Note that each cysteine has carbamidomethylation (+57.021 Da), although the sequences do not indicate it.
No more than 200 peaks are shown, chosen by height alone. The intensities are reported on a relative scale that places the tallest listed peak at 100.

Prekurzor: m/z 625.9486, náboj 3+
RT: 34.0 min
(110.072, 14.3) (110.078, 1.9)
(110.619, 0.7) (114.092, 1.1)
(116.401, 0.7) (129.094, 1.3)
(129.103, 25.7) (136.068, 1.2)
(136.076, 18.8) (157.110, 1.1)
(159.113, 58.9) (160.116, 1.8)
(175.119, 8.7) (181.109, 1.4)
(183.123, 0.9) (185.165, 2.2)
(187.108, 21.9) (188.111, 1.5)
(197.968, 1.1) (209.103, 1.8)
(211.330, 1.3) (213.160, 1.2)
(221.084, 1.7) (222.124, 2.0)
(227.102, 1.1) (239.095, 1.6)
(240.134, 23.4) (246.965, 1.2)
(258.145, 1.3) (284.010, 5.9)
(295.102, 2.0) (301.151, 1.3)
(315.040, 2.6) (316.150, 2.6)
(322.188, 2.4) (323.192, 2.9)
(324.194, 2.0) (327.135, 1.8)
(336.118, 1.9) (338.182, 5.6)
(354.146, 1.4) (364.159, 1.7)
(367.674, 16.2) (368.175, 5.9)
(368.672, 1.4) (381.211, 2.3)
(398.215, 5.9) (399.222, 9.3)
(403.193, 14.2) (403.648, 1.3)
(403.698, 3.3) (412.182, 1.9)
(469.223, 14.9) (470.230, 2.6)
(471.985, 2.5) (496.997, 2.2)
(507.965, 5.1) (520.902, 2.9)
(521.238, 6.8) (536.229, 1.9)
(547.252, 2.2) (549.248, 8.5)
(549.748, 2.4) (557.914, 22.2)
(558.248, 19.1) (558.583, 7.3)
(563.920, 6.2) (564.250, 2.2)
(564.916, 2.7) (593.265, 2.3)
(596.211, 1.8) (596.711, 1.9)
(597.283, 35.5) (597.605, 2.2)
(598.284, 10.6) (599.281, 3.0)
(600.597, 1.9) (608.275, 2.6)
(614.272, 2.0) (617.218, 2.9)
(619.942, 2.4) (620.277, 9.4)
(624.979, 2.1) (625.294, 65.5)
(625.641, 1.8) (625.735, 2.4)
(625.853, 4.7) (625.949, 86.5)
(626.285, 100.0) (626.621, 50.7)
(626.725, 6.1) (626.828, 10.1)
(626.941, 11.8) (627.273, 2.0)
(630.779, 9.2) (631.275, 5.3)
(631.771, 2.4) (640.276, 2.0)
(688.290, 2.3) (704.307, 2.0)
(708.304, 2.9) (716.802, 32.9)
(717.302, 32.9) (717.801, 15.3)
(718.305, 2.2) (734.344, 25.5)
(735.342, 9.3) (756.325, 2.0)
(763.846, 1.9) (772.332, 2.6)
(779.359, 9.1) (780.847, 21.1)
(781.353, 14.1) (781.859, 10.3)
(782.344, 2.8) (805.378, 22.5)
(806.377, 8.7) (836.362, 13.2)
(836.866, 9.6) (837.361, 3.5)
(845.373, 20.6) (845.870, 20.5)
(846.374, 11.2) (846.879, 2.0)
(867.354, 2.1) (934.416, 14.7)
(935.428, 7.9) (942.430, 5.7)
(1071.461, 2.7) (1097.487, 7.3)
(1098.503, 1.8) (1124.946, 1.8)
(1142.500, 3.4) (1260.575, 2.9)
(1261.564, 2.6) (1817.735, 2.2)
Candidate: SVEKGDYYEAHQMYR
Estimated confidence: almost certain, 99%
Molecular formula: C82H118N22O27S
Precursor error: -0.9 ppm
Share of listed intensity explained: 74%
Cleavages seen: 13 of 14
Measured neutral mass: 1874.824 Da
Order not fixed by the main ion series: S1-V2
Fragment annotation:
110.07: imm H
136.08: imm Y
157.11: y1-18
159.11: a2
160.12: a2 13C
175.12: y1
181.11: internal AH-28
187.11: b2
188.11: b2 13C
209.10: internal AH
240.13: internal EK-18
258.15: internal EK
301.15: internal KGD
316.15: b3
327.14: internal YY
336.12: internal GDY
338.18: y2
367.67: y5^2
368.18: y5^2 13C
368.67: y5^2 13C2
403.19: y6^2
403.70: y6^2 13C
469.22: y3
470.23: y3 13C
520.90: y12^3
536.23: b9^2
549.25: y8^2
549.75: y8^2 13C
563.92: y13^3
564.25: y13^3 13C
597.28: y4
598.28: y4 13C
619.94: parent-18^3
620.28: parent-17^3
625.95: parent^3
626.29: parent^3 13C
626.62: parent^3 13C2
630.78: y9^2
631.28: y9^2 13C
631.77: y9^2 13C2
640.28: b11^2
688.29: y10^2
704.31: b12^2
716.80: y11^2
717.30: y11^2 13C
717.80: y11^2 13C2
718.31: y11^2 13C3
734.34: y5
735.34: y5 13C
772.33: y12-17^2
779.36: b7
780.85: y12^2
781.35: y12^2 13C
781.86: y12^2 13C2
805.38: y6
806.38: y6 13C
836.36: y13-18^2
836.87: y13-18^2 13C
837.36: y13-18^2 13C2
845.37: y13^2
845.87: y13^2 13C
846.37: y13^2 13C2
846.88: y13^2 13C3
934.42: y7
942.43: b8
1071.46: b9
1097.49: y8
1142.50: b10

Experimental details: The sample was sourced from Homo sapiens. Fragmentation was done with HCD.